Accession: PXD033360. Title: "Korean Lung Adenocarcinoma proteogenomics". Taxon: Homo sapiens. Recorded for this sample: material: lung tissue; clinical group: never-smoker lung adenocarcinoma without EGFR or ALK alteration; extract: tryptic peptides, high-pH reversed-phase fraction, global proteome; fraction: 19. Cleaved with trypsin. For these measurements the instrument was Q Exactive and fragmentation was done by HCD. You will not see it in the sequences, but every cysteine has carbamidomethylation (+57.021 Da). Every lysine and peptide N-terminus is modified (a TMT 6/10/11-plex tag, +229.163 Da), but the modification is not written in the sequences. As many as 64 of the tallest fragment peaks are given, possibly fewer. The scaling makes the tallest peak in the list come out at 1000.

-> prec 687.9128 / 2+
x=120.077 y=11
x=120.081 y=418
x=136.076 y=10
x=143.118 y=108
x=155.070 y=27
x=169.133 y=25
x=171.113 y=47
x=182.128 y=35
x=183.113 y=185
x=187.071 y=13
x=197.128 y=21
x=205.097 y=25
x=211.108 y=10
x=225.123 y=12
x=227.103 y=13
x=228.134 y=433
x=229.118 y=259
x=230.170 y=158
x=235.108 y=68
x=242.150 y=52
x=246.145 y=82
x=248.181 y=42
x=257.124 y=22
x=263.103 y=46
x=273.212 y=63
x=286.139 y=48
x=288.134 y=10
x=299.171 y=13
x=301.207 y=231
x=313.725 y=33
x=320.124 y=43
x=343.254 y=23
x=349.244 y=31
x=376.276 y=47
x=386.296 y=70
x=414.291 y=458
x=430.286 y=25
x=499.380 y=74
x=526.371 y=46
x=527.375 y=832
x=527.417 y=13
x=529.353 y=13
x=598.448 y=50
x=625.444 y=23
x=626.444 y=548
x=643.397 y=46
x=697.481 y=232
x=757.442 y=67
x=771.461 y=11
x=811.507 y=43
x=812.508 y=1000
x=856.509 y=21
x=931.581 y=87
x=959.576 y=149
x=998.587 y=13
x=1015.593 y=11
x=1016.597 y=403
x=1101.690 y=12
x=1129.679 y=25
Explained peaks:
246.145,y2
301.207,b1
414.291,b2
527.375,b3
626.444,b4
697.481,b5
812.508,b6
959.576,b7
1016.597,b8
1129.679,b9
228.134,y2-H2O
229.118,y2-NH3
998.587,b8-H2O
273.212,a1
386.296,a2
499.380,a3
598.448,a4
931.581,a7
1101.690,a9
143.118,int(VA-CO)
171.113,int(VA)
187.071,int(AD)
205.097,int(FG)
235.108,int(DF-CO)
242.150,int(LQ)
263.103,int(DF)
286.139,int(VAD)
299.171,int(GLQ)
320.124,int(DFG)
120.081,immonium F
230.170,cleaved tag
ID: ALLVADFGLQV
Match confidence: confident, 99%
Molecular formula: C62[13C]4H108N13[15N]O17 | Error: -0.8 ppm | Backbone bonds with an ion: 9 of 10